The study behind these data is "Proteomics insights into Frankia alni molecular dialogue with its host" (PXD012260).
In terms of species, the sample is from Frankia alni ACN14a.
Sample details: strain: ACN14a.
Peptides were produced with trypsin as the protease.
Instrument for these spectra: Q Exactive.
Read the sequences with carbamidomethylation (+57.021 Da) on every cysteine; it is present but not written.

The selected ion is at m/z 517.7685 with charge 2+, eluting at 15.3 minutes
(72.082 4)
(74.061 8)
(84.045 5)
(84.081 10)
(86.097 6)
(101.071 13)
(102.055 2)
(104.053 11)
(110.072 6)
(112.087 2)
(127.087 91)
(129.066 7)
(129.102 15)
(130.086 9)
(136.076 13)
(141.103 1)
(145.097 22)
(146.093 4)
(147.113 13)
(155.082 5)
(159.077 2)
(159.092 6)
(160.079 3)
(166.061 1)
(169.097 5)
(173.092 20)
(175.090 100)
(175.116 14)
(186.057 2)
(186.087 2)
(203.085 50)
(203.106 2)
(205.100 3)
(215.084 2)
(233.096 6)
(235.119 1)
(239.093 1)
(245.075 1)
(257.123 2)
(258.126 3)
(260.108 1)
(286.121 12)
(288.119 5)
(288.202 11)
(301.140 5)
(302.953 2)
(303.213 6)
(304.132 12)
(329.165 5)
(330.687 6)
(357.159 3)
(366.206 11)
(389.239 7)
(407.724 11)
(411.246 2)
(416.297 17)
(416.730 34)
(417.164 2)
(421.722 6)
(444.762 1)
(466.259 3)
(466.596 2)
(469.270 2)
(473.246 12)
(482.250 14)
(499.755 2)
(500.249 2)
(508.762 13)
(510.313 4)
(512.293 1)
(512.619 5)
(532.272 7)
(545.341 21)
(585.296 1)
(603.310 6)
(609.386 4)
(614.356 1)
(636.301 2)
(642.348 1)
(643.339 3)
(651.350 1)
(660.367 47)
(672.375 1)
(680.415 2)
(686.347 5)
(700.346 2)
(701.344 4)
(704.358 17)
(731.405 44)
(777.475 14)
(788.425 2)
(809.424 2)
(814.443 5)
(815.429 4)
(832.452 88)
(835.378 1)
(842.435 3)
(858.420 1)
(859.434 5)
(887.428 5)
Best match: AMTADEIRK (99%)
Theoretical neutral mass: 1033.5226 Da
Share of listed intensity explained: 66%
Cleavages seen: 8 of 8
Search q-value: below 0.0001
Protein's organism: Frankia alni
Observed mass: 1033.522 Da
Order not shown by the fragments: none
Assignments: 74.061 [imm T], 84.045 [imm E-H2O], 84.081 [imm K-NH3], 86.097 [imm L/I], 102.055 [imm E], 104.053 [imm M], 112.087 [imm R-NH3], 129.102 [y_1-H2O], 130.086 [y_1-NH3], 145.097 [int. TA-CO], 147.113 [y_1], 155.082 [int. TA-H2O], 173.092 [int. TA], 175.090 [a_2], 203.085 [b_2], 205.100 [int. MT-CO], 215.084 [int. MT-H2O], 233.096 [int. MT], 245.075 [int. DE], 286.121 [b_3-H2O], 288.119 [int. TAD], 303.213 [y_2], 304.132 [b_3], 330.687 [y_5++], 357.159 [b_4-H2O], 366.206 [y_6++], 407.724 [y_7-H2O++], 416.297 [y_3], 416.730 [y_7++], 417.164 [int. TADE], 473.246 [y_8-H2O++], 482.250 [y_8++], 508.762 [p-H2O++], 545.341 [y_4], 643.339 [y_5-NH3], 660.367 [y_5], 731.405 [y_6], 814.443 [y_7-H2O], 815.429 [y_7-NH3], 832.452 [y_7]